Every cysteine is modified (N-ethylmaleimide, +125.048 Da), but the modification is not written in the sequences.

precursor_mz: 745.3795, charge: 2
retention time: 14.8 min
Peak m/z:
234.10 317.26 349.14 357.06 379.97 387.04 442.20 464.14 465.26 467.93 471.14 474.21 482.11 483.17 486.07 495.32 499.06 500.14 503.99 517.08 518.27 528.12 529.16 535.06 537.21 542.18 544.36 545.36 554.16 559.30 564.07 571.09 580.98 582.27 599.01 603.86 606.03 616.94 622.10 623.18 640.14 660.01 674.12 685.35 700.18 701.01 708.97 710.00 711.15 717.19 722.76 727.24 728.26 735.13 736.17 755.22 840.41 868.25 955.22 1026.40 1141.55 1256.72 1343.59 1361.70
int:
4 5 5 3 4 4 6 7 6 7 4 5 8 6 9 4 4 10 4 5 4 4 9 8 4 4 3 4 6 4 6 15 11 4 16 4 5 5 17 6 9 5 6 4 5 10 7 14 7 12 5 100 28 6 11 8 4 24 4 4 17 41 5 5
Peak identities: [(234.10, "y2+"), (349.14, "y3+"), (442.20, "b4+"), (464.14, "y4+"), (517.08, "y5-H2O+"), (535.06, "y5+"), (554.16, "b5-NH3+"), (571.09, "b5+"), (622.10, "y6+"), (623.18, "y6+ isotope"), (717.19, "y7-H2O+"), (727.24, "a7+"), (735.13, "y7+"), (736.17, "prec-H2O++"), (755.22, "b7+"), (840.41, "a8+"), (868.25, "b8+"), (955.22, "b9+"), (1026.40, "b10+"), (1141.55, "b11+"), (1256.72, "b12+"), (1343.59, "b13+")]
Best match: VRGEEAIISADDSK
Probability correct: 0.99
PTMs: none | Monoisotopic mass: 1488.7420 Da | Mass error: +1.6 ppm | Intensity explained: 54% | Backbone bonds with an ion: 9 of 13 | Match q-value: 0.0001 | Order not shown by the fragments: V1-E4, A6-I7

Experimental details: Digestion of the proteins employed trypsin. Recorded with CID fragmentation (instrument: Orbitrap Fusion Lumos). Fragment masses are of low resolution, good to about 0.5 m/z.